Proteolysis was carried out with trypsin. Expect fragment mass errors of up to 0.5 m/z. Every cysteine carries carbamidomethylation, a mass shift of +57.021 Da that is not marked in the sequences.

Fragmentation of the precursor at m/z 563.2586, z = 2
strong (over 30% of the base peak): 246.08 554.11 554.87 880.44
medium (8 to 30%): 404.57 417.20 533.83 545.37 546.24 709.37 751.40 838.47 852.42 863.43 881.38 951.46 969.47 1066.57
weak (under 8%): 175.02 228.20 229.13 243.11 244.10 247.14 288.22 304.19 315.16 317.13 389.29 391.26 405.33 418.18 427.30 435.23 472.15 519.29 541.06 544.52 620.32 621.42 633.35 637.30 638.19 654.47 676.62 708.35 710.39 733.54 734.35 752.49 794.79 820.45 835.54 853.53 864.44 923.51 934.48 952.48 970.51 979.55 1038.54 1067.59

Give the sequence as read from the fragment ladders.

The 2+ precursor at m/z 563.2586 corresponds to a neutral mass of 1124.503 Da.

For the y series, read from the C-terminus and start from water plus a proton (19.018):
y1 175.02: +156.00 = R
y2 246.08: +71.06 = A
y(n) 709.37: +463.29 = residues not identified by this step
y(n) 838.47: +129.10 = E
y(n) 969.47: +131.00 = M
Going from the last y ion to the whole peptide (MH+): 156.04 = R

b series, N-terminal residue first, counted from a proton (1.007):
b2 288.22: +287.21 = a gap consistent with M + R, or T + W
b3 417.20: +128.98 = E
b5 637.30: +220.10 = a gap consistent with G + Y
b6 751.40: +114.10 = N
b7 880.44: +129.04 = E
b8 951.46: +71.02 = A
MH+ less water exceeds the last b ion by 156.04, corresponding to R

Reading, N- to C-terminus: RME<gap 220.10>NEAR (unresolved stretches are given as masses).

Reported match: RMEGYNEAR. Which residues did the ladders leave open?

220.10 = GY (calculated 220.085)
Total: 1124.503 Da calculated, 1124.503 Da from the precursor.

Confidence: 99%
What each peak is: 175.02 y1 | 228.20 y2-H2O | 229.13 y2-NH3 | 246.08 y2 | 288.22 b2 | 389.29 a3 | 417.20 b3 | 418.18 b3 isotope | 554.11 precursor-H2O²⁺ | 620.32 b5-NH3 | 637.30 b5 | 638.19 b5 isotope | 709.37 y6 | 710.39 y6 isotope | 734.35 b6-NH3 | 751.40 b6 | 752.49 b6 isotope | 820.45 y7-H2O | 838.47 y7 | 852.42 a7 | 863.43 b7-NH3 | 864.44 b7-NH3 isotope | 880.44 b7 | 881.38 b7 isotope | 923.51 a8 | 934.48 b8-NH3 | 951.46 b8 | 969.47 y8 | 970.51 y8 isotope